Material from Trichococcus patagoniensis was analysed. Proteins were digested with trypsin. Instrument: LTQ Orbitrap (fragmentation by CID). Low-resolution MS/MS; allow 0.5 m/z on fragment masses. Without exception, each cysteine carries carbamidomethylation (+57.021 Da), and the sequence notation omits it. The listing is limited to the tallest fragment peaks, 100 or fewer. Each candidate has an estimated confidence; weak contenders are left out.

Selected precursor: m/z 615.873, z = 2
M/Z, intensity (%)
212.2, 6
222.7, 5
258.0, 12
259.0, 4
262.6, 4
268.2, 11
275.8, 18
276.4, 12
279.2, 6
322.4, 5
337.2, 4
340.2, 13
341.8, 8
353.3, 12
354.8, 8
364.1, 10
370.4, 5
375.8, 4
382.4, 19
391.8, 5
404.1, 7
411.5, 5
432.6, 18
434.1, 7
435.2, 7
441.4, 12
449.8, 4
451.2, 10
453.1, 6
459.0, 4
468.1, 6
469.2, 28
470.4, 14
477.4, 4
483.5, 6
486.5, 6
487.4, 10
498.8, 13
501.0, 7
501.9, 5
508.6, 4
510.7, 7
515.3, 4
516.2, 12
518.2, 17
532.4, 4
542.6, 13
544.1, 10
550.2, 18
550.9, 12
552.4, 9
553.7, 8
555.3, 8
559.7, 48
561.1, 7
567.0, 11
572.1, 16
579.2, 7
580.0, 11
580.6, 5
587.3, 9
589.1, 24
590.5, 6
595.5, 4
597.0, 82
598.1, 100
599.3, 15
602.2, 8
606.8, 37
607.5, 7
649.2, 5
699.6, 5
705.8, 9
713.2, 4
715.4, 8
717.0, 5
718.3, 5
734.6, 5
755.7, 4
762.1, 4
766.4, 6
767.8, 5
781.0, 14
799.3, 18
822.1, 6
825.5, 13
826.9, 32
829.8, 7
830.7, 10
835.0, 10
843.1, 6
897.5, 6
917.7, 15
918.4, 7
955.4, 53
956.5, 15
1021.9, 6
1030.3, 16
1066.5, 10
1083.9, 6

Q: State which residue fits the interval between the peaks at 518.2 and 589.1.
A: The gap equals 70.9 and corresponds to alanine (A), which has a residue mass of 71.0.

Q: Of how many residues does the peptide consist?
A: 11 residues.

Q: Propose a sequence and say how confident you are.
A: LSLSIKALEEK - secure

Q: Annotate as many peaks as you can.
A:
* 258.0 = y2-18
* 275.8 = y2
* 518.2 = y4
* 559.7 = y10^2
* 572.1 = y5-17
* 589.1 = y5
* 606.8 = precursor-18^2
* 713.2 = b7
* 955.4 = b9
* 956.5 = b9 iso1
* 1030.3 = y9
* 1066.5 = b10-18

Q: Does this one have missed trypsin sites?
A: The sequence shows 1: after K6.

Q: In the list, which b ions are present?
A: b7 and b9.

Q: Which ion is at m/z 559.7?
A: m/z 559.7 = y10^2; the last 10 residues (SLSIKALEEK), charge 2+.

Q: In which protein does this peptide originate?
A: SSU ribosomal protein S1P (C8U37_10772, A0A2T5ILJ9), residues 360 to 370.